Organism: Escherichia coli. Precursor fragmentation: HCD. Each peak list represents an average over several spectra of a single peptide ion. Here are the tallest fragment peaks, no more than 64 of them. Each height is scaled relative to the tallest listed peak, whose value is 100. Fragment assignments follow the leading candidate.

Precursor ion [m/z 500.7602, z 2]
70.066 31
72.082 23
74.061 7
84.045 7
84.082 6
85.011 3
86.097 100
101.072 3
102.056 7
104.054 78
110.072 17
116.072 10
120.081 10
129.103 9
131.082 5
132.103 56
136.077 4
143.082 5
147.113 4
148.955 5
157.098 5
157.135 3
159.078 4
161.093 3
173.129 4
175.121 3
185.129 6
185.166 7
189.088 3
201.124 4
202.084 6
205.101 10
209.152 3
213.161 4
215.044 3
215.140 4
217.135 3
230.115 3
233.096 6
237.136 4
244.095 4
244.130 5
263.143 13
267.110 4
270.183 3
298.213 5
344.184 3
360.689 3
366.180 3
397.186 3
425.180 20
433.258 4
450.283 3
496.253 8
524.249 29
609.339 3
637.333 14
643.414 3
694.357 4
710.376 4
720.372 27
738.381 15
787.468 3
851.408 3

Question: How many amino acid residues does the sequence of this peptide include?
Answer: It has 9 residues.

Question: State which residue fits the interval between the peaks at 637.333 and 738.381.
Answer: Spacing 101.048 -> threonine (T), residue mass 101.048.

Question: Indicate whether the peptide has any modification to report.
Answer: Negative.

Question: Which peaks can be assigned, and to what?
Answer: y1 +L 132.103 | y2 +M 263.143 | b2 +SA 159.078 | b4 +EH 425.180 | b5 +V 524.249 | b6 +L 637.333 | b7 +T 738.381 | b7-H2O 720.372 | b7-H2O++ 360.689 | b8-H2O 851.408 | a2 131.082 | a4 397.186 | a5 496.253 | a6 609.339 | a7 710.376 | VL-CO internal 185.166 | TM-CO internal 205.101 | VL internal 213.161 | LT internal 215.140 | TM internal 233.096 | HV internal 237.136 | EH internal 267.110 | EHV internal 366.180 | imm(V) 72.082 | imm(T) 74.061 | imm(E-H2O) 84.045 | imm(L/I) 86.097 | imm(E) 102.056 | imm(M) 104.054 | imm(H) 110.072

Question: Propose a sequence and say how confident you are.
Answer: SAEHVLTML (99%)

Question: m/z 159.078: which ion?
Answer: m/z: 159.078 | Ion: b2 | Description: the first 2 residues (SA), charge 1+

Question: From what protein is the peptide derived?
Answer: Glutamine synthetase (glnA, P0A9C5), residues 2 to 10.

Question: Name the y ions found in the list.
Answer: y1 and y2.